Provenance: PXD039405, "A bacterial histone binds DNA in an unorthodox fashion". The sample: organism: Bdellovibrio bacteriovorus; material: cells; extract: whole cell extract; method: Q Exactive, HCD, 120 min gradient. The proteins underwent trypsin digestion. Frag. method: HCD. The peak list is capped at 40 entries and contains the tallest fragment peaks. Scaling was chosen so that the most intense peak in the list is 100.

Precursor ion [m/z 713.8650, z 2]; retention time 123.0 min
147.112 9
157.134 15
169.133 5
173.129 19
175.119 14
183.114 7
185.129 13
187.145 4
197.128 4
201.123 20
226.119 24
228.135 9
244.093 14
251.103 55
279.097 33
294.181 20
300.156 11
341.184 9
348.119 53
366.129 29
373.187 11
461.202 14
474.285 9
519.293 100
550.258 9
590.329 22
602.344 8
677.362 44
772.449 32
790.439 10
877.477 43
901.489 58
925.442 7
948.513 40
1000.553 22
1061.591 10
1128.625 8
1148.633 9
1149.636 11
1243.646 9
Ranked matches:
  DYSLASLSAPQFK - almost certain, 99%
Modified residues: none
Elemental formula: C65H99N15O21
Error: +1.0 ppm
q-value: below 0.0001
Protein: Exonuclease (B9G79_03145, A0A1Z3N582)
Position in protein: 196-208
Species: Bdellovibrio bacteriovorus
Fragment matches: {"147.112": "y1", "294.181": "y2", "519.293": "y4", "590.329": "y5", "677.362": "y6", "790.439": "y7", "877.477": "y8", "948.513": "y9", "1061.591": "y10", "1148.633": "y11", "279.097": "b2", "366.129": "b3", "348.119": "b3-18", "461.202": "b4-18", "251.103": "a2", "157.134": "LA-28 internal", "173.129": "SL-28 internal", "183.114": "SL-18 internal", "185.129": "LA internal", "201.123": "SL internal", "226.119": "PQ internal", "373.187": "PQF internal", "1149.636": "y11+i"}